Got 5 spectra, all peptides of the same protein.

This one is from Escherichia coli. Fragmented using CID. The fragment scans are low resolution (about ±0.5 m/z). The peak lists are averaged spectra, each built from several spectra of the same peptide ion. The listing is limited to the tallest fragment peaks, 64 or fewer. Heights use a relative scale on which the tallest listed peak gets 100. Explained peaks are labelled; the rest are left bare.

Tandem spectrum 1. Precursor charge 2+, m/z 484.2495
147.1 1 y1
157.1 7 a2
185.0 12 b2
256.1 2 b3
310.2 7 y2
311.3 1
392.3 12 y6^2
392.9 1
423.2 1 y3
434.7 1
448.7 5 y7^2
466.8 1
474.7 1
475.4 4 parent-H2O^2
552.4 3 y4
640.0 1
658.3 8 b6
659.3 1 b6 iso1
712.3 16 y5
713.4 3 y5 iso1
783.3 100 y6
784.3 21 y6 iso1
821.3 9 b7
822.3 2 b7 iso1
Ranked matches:
1. ALAC[Carbamidomethyl]ELYK | 0.99

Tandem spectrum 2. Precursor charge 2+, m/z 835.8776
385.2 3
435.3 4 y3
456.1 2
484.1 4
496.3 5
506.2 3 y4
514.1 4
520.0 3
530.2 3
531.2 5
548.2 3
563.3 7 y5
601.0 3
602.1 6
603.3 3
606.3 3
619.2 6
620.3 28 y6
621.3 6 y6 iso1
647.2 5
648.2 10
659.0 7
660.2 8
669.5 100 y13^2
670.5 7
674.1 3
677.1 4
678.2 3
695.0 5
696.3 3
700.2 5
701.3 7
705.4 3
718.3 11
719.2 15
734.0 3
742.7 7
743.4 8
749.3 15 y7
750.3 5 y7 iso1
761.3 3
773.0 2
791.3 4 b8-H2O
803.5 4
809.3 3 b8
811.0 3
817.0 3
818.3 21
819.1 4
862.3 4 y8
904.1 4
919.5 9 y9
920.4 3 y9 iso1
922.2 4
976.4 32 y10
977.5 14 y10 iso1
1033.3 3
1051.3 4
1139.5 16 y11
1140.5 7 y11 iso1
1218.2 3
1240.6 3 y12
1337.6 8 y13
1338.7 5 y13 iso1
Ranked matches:
1. EGFPTYGGLEGGAMER | 0.99

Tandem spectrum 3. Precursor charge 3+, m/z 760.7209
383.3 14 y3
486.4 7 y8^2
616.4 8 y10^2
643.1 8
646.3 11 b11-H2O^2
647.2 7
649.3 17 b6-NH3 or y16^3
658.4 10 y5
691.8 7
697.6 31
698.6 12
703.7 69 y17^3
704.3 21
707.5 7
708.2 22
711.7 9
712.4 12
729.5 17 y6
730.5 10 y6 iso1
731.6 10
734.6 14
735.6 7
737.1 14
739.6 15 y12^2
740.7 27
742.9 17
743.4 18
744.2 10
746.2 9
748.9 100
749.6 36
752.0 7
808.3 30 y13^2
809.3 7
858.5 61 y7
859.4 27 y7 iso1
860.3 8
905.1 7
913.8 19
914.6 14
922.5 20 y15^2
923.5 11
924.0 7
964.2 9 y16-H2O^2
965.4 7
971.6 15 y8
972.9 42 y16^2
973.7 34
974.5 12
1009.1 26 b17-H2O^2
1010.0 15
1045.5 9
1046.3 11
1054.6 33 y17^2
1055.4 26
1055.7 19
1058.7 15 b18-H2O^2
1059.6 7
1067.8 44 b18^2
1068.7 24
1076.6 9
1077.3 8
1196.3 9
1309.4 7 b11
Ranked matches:
1. ATYTQTHMDFIIEAFKHVK | 0.99

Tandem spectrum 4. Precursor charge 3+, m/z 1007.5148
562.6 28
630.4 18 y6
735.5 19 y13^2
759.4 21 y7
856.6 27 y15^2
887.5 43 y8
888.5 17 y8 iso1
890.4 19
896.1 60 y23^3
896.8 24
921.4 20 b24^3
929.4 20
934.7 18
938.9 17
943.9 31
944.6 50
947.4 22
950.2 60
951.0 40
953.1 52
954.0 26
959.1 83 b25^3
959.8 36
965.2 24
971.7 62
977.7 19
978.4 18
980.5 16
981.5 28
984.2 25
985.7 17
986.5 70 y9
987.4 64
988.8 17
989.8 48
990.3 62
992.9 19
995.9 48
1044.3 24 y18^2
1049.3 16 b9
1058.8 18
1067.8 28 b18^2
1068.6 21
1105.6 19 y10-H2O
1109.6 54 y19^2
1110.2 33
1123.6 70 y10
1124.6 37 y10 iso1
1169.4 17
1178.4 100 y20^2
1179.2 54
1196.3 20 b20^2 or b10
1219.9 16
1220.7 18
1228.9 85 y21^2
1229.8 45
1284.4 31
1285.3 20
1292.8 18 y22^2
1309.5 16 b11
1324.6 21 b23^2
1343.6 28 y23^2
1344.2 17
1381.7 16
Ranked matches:
1. ATYTQTHMDFIIEAFKHVKENAANIK | 0.99

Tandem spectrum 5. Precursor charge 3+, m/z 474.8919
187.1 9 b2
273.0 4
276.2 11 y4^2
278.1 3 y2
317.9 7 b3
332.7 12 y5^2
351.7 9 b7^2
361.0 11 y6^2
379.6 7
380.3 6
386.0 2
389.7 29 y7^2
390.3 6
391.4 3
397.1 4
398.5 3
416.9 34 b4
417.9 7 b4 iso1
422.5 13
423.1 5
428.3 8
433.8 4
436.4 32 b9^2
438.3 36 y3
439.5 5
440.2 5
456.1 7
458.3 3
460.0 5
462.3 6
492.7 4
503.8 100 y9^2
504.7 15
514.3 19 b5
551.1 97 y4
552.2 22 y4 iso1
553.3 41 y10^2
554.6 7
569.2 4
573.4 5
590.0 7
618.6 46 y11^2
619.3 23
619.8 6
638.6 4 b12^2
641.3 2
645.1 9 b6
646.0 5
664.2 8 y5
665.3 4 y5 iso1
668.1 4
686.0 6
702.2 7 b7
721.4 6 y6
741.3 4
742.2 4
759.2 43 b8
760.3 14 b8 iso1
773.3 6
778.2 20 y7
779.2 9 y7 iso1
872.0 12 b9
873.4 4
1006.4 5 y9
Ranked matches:
1. DAMVPMGGLLC[Carbamidomethyl]MK | 0.99

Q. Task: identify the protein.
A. Tryptophanase (tnaA, P0A853).

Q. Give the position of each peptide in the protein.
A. DAMVPMGGLLCMK (271-283), EGFPTYGGLEGGAMER (302-317), ALACELYK (380-387), ATYTQTHMDFIIEAFKHVK (425-443), ATYTQTHMDFIIEAFKHVKENAANIK (425-450).

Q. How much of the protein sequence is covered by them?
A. Of the 471 residues in the protein, the peptides cover 63, or 13%.